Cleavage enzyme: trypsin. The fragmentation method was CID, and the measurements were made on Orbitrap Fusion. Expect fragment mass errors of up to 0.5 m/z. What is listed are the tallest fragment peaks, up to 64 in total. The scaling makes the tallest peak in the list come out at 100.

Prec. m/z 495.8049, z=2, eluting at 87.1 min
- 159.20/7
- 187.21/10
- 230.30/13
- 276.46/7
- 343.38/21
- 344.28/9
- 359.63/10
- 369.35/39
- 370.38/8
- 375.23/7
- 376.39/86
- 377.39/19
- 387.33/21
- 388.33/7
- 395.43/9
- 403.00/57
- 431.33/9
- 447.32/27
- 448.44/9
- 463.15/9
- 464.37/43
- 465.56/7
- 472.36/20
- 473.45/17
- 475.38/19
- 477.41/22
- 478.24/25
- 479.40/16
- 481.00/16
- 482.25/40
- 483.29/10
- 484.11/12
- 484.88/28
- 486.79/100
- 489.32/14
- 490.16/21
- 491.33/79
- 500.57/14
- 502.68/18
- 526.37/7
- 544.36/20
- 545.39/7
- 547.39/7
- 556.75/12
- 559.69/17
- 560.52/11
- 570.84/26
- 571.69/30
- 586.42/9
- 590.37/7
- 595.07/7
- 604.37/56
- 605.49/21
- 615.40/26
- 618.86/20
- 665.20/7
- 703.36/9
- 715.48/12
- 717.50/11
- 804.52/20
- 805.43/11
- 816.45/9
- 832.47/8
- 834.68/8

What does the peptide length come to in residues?
7 residues long.

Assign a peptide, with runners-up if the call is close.
SVSLLDK(tmt) [very strong, 98%]

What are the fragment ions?
y_1 = 376.39 | y_2 = 491.33 | y_3 = 604.37 | y_4 = 717.50 | y_5 = 804.52 | y_5^2 = 403.00 | b_2 = 187.21 | b_4 = 387.33 | b_6 = 615.40 | y_3-H2O = 586.42 | b_4-H2O = 369.35 | b_5-H2O = 482.25 | a_2 = 159.20 | a_5 = 472.36 | precursor-H2O^2 = 486.79 | b_4-H2O M+1 = 370.38 | y_1 M+1 = 377.39 | b_4 M+1 = 388.33 | b_5-H2O M+1 = 483.29 | y_3 M+1 = 605.49 | y_5 M+1 = 805.43

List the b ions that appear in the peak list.
b2, b4 and b6.

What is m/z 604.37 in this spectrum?
That peak, m/z 604.37, is y_3: the last 3 residues (LDK), charge 1+.